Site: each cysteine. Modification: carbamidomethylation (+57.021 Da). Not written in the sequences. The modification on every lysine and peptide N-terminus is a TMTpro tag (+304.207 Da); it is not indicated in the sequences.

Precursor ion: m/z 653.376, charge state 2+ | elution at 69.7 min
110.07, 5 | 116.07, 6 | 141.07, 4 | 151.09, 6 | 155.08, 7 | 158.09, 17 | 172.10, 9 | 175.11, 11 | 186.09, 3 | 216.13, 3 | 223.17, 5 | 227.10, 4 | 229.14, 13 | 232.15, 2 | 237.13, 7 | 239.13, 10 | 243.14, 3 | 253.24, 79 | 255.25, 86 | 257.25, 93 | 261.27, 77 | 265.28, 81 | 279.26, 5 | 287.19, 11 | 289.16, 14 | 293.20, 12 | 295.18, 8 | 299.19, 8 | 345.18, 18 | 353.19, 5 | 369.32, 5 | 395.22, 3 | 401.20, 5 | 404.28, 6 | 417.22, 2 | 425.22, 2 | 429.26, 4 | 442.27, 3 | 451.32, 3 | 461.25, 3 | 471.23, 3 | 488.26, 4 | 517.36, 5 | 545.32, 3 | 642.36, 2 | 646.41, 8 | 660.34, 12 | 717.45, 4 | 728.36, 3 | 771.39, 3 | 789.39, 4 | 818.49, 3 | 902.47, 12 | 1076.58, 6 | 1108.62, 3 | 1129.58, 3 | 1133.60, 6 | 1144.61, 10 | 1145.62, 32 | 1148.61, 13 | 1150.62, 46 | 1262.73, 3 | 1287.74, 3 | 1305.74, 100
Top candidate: VLEATAGAGGR (90%)
Theoretical neutral mass: 1304.7373 Da; Bonds covered: 7 of 10; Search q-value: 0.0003
Identified fragments:
289.16	y3
417.22	y5
488.26	y6
660.34	y8
789.39	y9
902.47	y10
404.28	b1
517.36	b2
646.41	b3
717.45	b4
818.49	b5
158.09	y1-NH3
471.23	y6-NH3
771.39	y9-H2O
1305.74	precursor

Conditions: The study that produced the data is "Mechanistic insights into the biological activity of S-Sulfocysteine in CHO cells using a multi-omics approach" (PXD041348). The material is from Cricetulus griseus. Conditions of this sample: run type: fraction series; strain: CHO-K1 GS; material: cells; extract: tryptic peptides, high pH reversed-phase fraction; fraction: fraction 2. The protease used was trypsin. Data were collected on timsTOF Pro.